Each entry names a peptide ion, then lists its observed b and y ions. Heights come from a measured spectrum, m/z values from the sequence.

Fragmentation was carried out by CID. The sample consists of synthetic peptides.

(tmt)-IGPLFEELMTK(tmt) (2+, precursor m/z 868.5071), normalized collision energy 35
343.25 270 b1
376.28 390 y1
400.28 270 b2
425.75 30 y5^2+
477.32 300 y2
490.27 30 y6^2+
497.33 20 b3
563.80 30 y7^2+
608.36 370 y3
610.41 300 b4
620.35 20 y8^2+
668.87 210 y9^2+
697.38 40 y10^2+
721.45 450 y4
757.48 320 b5
850.49 779 y5
886.52 280 b6
979.53 420 y6
1015.57 340 b7
1126.60 370 y7
1128.65 330 b8
1239.69 70 y8
1259.69 210 b9
1336.74 410 y9
1360.74 130 b10
1393.76 999 y10

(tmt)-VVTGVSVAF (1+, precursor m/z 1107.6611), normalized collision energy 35
329.24 50 b1
428.31 130 b2
529.35 120 b3
586.38 220 b4
680.36 10 y7
685.44 529 b5
772.48 480 b6
779.43 10 y8
871.55 470 b7
942.58 999 b8

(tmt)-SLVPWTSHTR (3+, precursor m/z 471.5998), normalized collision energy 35
175.12 60 y1
207.12 30 y3^2+
250.63 45 y4^2+
276.17 45 y2
301.16 104 y5^2+
394.20 45 y6^2+
413.23 134 y3
430.29 179 b2
442.72 626 y7^2+
492.26 45 y8^2+
500.26 268 y4
529.35 999 b3
548.80 15 y9^2+
569.32 104 b8^2+
601.31 373 y5
619.84 104 b9^2+
626.41 45 b4
787.38 209 y6
812.49 60 b5
884.44 45 y7
913.53 15 b6

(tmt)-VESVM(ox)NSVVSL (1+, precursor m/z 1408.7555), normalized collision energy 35
458.28 70 b2
545.31 80 b3
644.38 160 b4
791.42 70 b5
905.46 100 b6
992.49 240 b7
1091.56 569 b8
1190.63 999 b9
1277.66 340 b10

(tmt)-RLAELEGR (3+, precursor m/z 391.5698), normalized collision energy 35
175.12 60 y1
193.64 100 b1^2+
232.14 709 y2
237.64 20 y4^2+
250.18 30 b2^2+
285.70 80 b3^2+
337.68 20 y6^2+
350.22 529 b4^2+
361.18 270 y3
406.76 180 b5^2+
471.28 999 b6^2+
474.27 330 y4
499.36 250 b2
603.31 100 y5
674.35 40 y6
699.44 20 b4
787.43 40 y7
812.52 20 b5

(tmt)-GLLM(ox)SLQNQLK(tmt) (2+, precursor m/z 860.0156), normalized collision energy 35
376.28 999 y1
400.28 250 b2
489.36 250 y2
513.36 375 b3
603.84 125 y8^2+
617.42 250 y3
660.40 500 b4
731.46 500 y4
747.43 250 b5
972.60 500 y6
988.57 250 b7
1059.64 500 y7
1102.61 250 b8
1206.67 250 y8
1230.67 125 b9
1343.76 250 b10
1432.84 125 y10

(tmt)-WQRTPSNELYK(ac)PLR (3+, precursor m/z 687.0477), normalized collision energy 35
288.20 10 y2
350.71 90 b3^2+
359.72 90 y5^2+
385.26 190 y3
401.23 50 b4^2+
416.25 110 b1
449.76 20 b5^2+
480.78 30 y7^2+
493.27 90 b6^2+
537.80 120 y8^2+
544.31 150 b2
550.30 360 b7^2+
555.36 220 y4
581.32 60 y9^2+
614.82 460 b8^2+
629.84 160 y10^2+
671.36 519 b9^2+
680.37 20 y11^2+
700.41 60 b3
718.42 480 y5
752.89 250 b10^2+
758.42 150 y12^2+
801.46 80 b4
822.45 210 y13^2+
831.51 390 y6
837.94 999 b11^2+
886.47 130 b12^2+
898.51 40 b5
943.01 480 b13^2+
960.55 210 y7
985.54 20 b6
1074.59 70 y8
1099.58 10 b7
1161.63 40 y9
1228.63 20 b8
1258.68 110 y10
1341.71 40 b9
1359.73 40 y11
1504.77 30 b10
1674.88 10 b11

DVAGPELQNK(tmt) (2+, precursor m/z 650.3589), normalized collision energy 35
215.10 20 b2
286.14 20 b3
343.16 30 b4
376.28 170 y1
479.28 430 y6^2+
490.32 260 y2
507.79 699 y7^2+
543.31 999 y8^2+
569.26 50 b6
592.85 40 y9^2+
618.38 490 y3
682.34 140 b7
731.46 100 y4
810.40 100 b8
860.50 40 y5
924.44 50 b9
957.56 100 y6
1014.58 70 y7
1085.62 30 y8

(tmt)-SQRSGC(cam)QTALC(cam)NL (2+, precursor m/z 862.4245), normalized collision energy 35
317.20 10 b1
406.18 30 y3
445.26 10 b2
517.26 20 b7^2+
567.78 80 b8^2+
590.30 20 y5
601.36 20 b3
603.30 190 b9^2+
659.84 140 b10^2+
688.39 10 b4
739.86 240 b11^2+
745.42 30 b5
796.88 999 b12^2+
1033.50 40 b7
1134.55 40 b8
1205.59 80 b9
1279.59 10 y11
1318.67 110 b10
1407.65 10 y12
1478.70 10 b11

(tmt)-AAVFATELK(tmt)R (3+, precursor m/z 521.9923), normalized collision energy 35
175.12 217 y1
301.21 130 b1
323.23 565 y3^2+
372.24 174 b2
387.76 87 y4^2+
438.28 87 y5^2+
471.31 565 b3
473.80 130 y6^2+
547.33 174 y7^2+
596.87 261 y8^2+
618.38 478 b4
632.38 565 y9^2+
689.42 348 b5
695.43 999 b9^2+
774.50 43 y4
790.47 130 b6
875.55 43 y5
919.51 261 b7
946.59 43 y6
1032.59 43 b8

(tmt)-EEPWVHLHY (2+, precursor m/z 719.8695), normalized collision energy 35
319.14 330 y2
359.21 50 b1
427.72 10 y6^2+
432.22 80 y3
488.26 140 b2
504.26 589 b6^2+
540.77 20 y8^2+
560.80 470 b7^2+
569.28 120 y4
585.31 30 b3
629.33 999 b8^2+
668.35 40 y5
771.39 100 b4
854.43 10 y6
870.46 400 b5
951.48 110 y7
1007.51 420 b6
1080.53 20 y8
1120.60 659 b7

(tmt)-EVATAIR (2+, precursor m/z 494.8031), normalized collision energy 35
175.12 535 y1
230.65 202 y4^2+
288.20 36 y2
359.24 250 y3
458.28 83 b2
460.29 36 y4
529.32 36 b3
531.32 119 y5
630.39 630 y6
701.40 999 b5
814.49 666 b6

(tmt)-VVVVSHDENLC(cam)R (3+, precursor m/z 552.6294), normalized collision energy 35
175.12 30 y1
329.24 40 b1
335.15 110 y2
425.77 270 b6^2+
428.31 110 b2
448.23 110 y3
472.21 809 y7^2+
483.28 999 b7^2+
515.72 569 y8^2+
527.38 549 b3
547.81 100 b8^2+
562.28 200 y4
565.26 30 y9^2+
604.83 250 b9^2+
614.79 20 y10^2+
626.44 539 b4
661.37 160 b10^2+
664.32 70 y11^2+
691.32 519 y5
713.48 629 b5
741.38 60 b11^2+
806.35 929 y6
850.53 10 b6
943.41 80 y7
1030.44 90 y8